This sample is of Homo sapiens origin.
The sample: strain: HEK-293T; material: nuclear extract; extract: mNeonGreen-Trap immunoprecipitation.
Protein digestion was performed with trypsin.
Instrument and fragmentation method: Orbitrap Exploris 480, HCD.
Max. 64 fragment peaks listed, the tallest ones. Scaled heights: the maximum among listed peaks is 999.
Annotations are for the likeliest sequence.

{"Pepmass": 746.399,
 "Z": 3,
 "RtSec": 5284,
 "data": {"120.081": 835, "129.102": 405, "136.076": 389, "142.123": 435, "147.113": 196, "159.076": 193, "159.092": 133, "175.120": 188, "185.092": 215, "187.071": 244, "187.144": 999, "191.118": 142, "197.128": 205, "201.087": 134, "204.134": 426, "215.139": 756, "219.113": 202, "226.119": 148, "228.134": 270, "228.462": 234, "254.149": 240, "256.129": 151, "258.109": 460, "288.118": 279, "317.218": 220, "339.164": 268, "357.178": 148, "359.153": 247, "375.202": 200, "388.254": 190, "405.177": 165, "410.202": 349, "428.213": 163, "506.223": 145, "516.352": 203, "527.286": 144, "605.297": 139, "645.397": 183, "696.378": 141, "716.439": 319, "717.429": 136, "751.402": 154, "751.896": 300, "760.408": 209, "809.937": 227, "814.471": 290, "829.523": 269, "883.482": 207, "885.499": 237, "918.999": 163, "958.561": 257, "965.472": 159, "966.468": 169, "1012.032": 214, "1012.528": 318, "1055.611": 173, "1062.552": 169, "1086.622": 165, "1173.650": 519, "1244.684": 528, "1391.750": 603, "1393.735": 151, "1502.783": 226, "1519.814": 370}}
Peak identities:
147.113	y1+
204.134	y2+
317.218	y3+
388.254	y4+
516.352	y5+
645.397	y6+
716.439	y7+
829.523	y8+
958.561	y9+
1086.622	y10+
1173.650	y11+
1244.684	y12+
1391.750	y13+
696.378	y13++
1519.814	y14+
760.408	y14++
809.937	y15++
883.482	y16++
918.999	y17++
1012.032	y19++
1062.552	y20++
215.139	b2+
129.102	y1-H2O+
1502.783	y14-NH3+
751.402	y14-H2O++
751.896	y14-NH3++
197.128	b2-H2O+
254.149	b3-H2O+
187.144	a2+
159.076	TG internal
187.071	GE internal
191.118	AF-CO internal
201.087	EA internal
219.113	AF internal
228.134	VQ internal
258.109	QE internal
288.118	TGE internal
359.153	TGEA internal
375.202	FVQ internal
405.177	GEAF internal
120.081	immonium F
1012.528	y19++ 13C
Proposed peptide: ITGEAFVQFASQELAEKALGK
Assignment confidence: 99%
Formula: C101H161N25O32; Calculated monoisotopic mass: 2236.1739 Da; Intensity explained: 74%; From protein: Heterogeneous nuclear ribonucleoprotein F (HNRNPF, P52597); Residues: 151-171; Precursor neutral mass: 2236.175 Da; Order taken from the database: G3-E4